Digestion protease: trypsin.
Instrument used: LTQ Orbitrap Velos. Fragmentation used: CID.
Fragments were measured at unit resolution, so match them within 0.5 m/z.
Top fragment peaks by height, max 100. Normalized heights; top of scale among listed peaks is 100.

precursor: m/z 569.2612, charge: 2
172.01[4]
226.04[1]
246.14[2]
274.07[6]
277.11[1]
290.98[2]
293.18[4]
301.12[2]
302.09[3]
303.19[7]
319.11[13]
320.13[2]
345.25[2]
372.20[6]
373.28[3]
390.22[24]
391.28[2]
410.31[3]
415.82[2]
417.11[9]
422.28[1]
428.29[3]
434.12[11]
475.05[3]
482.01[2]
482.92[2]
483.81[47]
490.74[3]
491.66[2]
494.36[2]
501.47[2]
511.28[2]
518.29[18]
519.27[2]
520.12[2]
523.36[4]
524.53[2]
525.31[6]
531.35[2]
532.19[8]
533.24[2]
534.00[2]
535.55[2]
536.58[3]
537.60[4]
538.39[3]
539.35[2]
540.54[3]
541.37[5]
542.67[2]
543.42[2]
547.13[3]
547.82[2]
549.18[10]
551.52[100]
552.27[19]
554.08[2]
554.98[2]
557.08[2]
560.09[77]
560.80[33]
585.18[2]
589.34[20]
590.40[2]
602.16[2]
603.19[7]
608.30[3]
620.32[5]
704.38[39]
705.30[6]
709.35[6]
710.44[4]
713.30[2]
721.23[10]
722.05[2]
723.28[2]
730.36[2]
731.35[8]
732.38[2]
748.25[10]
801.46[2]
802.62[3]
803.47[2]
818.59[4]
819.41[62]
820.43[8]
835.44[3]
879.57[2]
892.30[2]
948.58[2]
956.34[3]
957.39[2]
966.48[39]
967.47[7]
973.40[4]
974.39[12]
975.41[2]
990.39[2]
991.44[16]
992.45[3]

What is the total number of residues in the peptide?
The peptide has 11 residues.

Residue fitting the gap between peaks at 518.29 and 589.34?
Peak-to-peak difference 71.05; matches alanine (A), residue mass 71.04.

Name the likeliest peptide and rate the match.
GNFDDAQSGVK
Match confidence: 0.99

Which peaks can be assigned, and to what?
303.19 y3
390.22 y4
518.29 y5
589.34 y6
704.38 y7
819.41 y8
966.48 y9
483.81 y9++
172.01 b2
319.11 b3
434.12 b4
549.18 b5
620.32 b6
748.25 b7
835.44 b8
991.44 b10
372.20 y4-H2O
801.46 y8-H2O
302.09 b3-NH3
417.11 b4-NH3
532.19 b5-NH3
602.16 b6-H2O
603.19 b6-NH3
730.36 b7-H2O
731.35 b7-NH3
973.40 b10-H2O
974.39 b10-NH3
560.09 parent-H2O++
391.28 y4 isotope
519.27 y5 isotope
533.24 b5-NH3 isotope
590.40 y6 isotope
705.30 y7 isotope
732.38 b7-NH3 isotope
820.43 y8 isotope
967.47 y9 isotope
975.41 b10-NH3 isotope
992.45 b10 isotope

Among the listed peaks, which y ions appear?
y3, y4, y5, y6, y7, y8 and y9.

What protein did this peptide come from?
Threonine synthase (thrC, Q185Q9), residues 192 to 202.

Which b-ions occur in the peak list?
b2, b3, b4, b5, b6, b7, b8 and b10.

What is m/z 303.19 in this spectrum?
The peak at m/z 303.19 is the ion y3, which here means the last 3 residues (GVK), charge 1+.